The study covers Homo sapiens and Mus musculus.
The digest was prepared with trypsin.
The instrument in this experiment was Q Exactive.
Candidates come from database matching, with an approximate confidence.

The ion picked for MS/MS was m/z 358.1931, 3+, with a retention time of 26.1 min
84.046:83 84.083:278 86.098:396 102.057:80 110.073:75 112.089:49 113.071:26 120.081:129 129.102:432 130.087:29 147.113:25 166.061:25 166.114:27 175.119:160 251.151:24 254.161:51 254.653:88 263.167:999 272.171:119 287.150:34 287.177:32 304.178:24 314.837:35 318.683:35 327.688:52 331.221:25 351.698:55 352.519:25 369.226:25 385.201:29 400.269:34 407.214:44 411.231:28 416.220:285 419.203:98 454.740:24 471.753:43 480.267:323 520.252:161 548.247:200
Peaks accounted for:
  175.119 y1 +R
  272.171 y2 +P
  263.167 y4(2+) +PR
  327.688 y5(2+) +E
  385.201 y6(2+) +D
  304.178 b2 +FR
  419.203 b3 +D
  548.247 b4 +E
  254.161 y2-H2O
  254.653 y4-NH3(2+)
  318.683 y5-H2O(2+)
  454.740 y7-NH3(2+)
  287.150 b2-NH3
  520.252 a4
  352.519 precursor-NH3(3+)
  120.081 imm F
Peptide matches:
1. FRDEPRPR 99%
Elemental formula: C46H73N17O13; Mass error: +0.1 ppm; Matched intensity: 47%; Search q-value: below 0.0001